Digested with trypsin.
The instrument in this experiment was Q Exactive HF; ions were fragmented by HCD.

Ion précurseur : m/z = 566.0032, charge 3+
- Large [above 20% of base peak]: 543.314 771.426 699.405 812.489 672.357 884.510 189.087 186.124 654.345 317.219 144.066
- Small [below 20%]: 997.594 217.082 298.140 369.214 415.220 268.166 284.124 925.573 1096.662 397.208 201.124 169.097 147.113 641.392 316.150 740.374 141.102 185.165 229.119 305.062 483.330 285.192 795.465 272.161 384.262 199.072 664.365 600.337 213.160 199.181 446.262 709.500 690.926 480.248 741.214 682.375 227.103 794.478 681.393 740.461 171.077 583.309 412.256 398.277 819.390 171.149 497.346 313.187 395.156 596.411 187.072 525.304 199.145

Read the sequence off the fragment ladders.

In neutral form, the 3+ precursor at m/z 566.0032 has a mass of 1694.988 Da.

Reading the y ions from the C-terminus, with water plus a proton (19.018) as the start:
y1 147.113: +128.095 = K
y3 317.219: +170.106 = possibly A + V, or G + L/I (order not shown)
y4 446.262: +129.043 = E
y5 543.314: +97.052 = P
y6 672.357: +129.043 = E
y7 771.426: +99.069 = V
y8 884.510: +113.084 = L/I
y9 997.594: +113.084 = L/I
y10 1096.662: +99.068 = V
From the last y ion to the intact peptide (MH+): 599.33 = a gap, not read here

Reading the b ions from the N-terminus, with a proton (1.007) as the start:
b2 217.082: +216.075 = possibly D + T, or E + S (order not shown)
b3 316.150: +99.068 = V
b4 415.220: +99.070 = V
b5 600.337: +185.117 = K(+57.02)
b6 699.405: +99.068 = V
b7 812.489: +113.084 = L/I
b8 925.573: +113.084 = L/I

Sequence with mass gaps: [216.075 Da]VVK(cam)VLLVEPE[170.106 Da]K. Leu and Ile weigh the same, so both are written L.

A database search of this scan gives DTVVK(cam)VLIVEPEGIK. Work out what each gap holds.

216.075 = DT (calculated 216.075)
170.106 = GI (calculated 170.106)
Whole peptide: calculated 1694.982 Da, measured 1694.988.

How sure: 0.90
Fragment annotation: 543.31 y(5) | 771.43 y(7) | 699.41 b(6) | 812.49 b(7) | 672.36 y(6) | 884.51 y(8) | 189.09 a(2) | 654.35 y(6)-18 | 317.22 y(3) | 997.59 y(9) | 217.08 b(2) | 298.14 b(3)-18 | 415.22 b(4) | 284.12 internal-PEG | 925.57 b(8) | 1096.66 y(10) | 397.21 b(4)-18 | 201.12 internal-TV | 147.11 y(1) | 641.39 y(11)^2+ | 316.15 b(3) | 185.17 internal-VL-28 | 229.12 internal-VE | 483.33 internal-VVK(cam)V | 285.19 internal-VK(cam) | 795.47 b(7)-17 | 272.16 y(5)^2+ | 384.26 internal-VVK(cam) | 199.07 b(2)-18 | 600.34 b(5) | 213.16 internal-VL | 446.26 y(4) | 690.93 y(12)^2+ | 682.38 b(6)-17 | 227.10 internal-EP | 794.48 b(7)-18 | 681.39 b(6)-18 | 740.46 y(13)^2+ | 583.31 b(5)-17 | 398.28 internal-K(cam)VL | 171.15 internal-VV-28 | 497.35 internal-VK(cam)VL | 187.07 internal-EG | 525.30 y(5)-18 | 199.15 internal-VV